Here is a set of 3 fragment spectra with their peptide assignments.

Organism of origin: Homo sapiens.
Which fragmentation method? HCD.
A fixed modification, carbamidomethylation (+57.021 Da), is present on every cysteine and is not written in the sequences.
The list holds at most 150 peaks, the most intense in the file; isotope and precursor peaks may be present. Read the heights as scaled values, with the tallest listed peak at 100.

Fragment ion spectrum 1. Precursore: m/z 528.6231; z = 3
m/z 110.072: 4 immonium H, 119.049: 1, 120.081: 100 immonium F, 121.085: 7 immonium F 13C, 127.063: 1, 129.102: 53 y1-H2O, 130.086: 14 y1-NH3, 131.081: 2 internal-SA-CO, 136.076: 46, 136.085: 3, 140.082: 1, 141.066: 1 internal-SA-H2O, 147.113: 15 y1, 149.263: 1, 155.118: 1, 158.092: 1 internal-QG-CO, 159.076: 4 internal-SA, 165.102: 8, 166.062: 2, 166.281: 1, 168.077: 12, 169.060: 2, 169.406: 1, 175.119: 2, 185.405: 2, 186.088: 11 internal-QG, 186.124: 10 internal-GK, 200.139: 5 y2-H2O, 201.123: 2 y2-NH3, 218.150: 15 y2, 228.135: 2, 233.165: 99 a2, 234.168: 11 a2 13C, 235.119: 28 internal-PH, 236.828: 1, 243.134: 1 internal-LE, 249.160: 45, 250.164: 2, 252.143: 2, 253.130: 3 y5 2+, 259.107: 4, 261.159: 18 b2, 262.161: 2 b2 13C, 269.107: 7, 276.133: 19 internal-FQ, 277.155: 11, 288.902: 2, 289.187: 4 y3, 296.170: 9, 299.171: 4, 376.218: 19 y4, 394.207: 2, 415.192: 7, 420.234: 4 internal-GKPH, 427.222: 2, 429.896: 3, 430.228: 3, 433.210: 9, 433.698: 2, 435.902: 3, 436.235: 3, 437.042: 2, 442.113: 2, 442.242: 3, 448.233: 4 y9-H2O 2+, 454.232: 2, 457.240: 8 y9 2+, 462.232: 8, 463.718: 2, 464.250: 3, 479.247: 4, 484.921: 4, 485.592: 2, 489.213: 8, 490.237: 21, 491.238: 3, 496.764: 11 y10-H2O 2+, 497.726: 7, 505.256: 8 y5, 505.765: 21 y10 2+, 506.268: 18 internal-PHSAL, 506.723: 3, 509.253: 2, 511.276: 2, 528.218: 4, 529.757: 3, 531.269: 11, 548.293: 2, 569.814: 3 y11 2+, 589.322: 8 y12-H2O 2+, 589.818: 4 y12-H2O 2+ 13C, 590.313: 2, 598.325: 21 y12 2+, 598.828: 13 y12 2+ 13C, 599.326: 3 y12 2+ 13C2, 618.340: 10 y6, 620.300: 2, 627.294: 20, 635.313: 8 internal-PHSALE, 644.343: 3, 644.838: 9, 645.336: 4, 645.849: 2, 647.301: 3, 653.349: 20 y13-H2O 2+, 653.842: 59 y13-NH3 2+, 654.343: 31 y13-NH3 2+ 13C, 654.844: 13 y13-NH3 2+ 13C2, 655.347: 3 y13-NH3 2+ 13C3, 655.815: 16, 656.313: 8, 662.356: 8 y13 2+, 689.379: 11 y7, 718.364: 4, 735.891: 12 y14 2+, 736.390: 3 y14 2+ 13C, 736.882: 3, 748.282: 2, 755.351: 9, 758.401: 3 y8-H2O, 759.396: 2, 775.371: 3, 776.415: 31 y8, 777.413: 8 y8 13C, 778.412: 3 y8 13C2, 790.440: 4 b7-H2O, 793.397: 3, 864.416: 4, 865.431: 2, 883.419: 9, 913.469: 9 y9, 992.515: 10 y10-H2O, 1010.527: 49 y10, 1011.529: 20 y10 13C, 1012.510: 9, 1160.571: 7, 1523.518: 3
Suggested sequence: LFQGKPHSALESAAK (prob. 0.99)
Monoisotopic mass: 1582.8467 Da
Precursor error: +0.5 ppm
Measured neutral mass: 1582.847 Da

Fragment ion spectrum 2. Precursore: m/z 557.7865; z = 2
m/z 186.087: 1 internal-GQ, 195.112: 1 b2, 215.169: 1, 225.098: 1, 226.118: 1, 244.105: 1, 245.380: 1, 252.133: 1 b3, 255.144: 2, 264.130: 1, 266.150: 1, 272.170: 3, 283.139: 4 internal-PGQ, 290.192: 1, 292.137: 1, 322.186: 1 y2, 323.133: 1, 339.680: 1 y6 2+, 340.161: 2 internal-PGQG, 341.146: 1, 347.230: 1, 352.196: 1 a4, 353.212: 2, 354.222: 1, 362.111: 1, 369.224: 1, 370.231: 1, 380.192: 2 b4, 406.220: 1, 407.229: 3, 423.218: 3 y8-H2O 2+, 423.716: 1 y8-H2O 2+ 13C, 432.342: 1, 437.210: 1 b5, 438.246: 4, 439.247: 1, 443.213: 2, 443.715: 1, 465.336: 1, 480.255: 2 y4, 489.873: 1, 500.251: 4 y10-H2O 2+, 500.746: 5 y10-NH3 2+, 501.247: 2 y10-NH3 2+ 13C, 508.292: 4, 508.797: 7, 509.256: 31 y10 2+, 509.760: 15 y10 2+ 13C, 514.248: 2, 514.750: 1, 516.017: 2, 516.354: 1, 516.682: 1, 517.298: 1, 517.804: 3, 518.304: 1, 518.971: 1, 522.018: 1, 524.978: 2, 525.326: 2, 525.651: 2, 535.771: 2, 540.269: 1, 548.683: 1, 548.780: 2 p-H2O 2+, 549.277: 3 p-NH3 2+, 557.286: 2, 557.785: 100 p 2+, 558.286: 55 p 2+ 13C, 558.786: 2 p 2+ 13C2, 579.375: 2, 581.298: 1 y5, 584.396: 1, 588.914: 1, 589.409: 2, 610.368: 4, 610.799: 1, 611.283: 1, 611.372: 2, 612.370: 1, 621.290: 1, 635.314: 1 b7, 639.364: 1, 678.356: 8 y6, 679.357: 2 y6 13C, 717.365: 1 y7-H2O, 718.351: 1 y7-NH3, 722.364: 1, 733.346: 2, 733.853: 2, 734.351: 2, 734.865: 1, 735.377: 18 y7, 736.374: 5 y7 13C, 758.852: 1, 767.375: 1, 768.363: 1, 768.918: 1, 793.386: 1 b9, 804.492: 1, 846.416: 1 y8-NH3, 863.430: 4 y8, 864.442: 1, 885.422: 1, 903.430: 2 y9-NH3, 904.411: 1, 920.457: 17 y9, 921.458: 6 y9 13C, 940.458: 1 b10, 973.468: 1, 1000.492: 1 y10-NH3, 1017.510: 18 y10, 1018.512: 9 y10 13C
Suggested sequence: PPGQGPTGTFR (prob. 0.99)
Monoisotopic mass: 1113.5567 Da
Precursor error: +1.6 ppm
Measured neutral mass: 1113.558 Da

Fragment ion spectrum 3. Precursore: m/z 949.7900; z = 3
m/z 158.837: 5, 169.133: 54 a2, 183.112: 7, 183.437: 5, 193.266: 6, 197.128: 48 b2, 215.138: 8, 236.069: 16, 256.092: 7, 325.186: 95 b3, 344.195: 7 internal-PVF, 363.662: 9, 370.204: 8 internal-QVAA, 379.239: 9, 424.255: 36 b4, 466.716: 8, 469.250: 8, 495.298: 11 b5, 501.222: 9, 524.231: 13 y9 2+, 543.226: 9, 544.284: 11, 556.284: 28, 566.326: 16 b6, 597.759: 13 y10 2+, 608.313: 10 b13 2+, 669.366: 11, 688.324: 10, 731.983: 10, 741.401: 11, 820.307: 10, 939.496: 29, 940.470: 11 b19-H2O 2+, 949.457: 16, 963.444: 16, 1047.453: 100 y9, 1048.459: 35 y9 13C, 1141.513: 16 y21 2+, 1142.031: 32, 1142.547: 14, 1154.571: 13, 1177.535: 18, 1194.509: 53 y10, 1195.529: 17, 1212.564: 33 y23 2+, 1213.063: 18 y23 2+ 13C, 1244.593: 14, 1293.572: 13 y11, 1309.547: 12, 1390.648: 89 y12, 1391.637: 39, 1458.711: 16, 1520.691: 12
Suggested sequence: PVQVAAPSDHGVGIEPVFPENTENSEK (prob. 0.90)
Monoisotopic mass: 2846.3723 Da
Precursor error: -8.5 ppm
Measured neutral mass: 2846.348 Da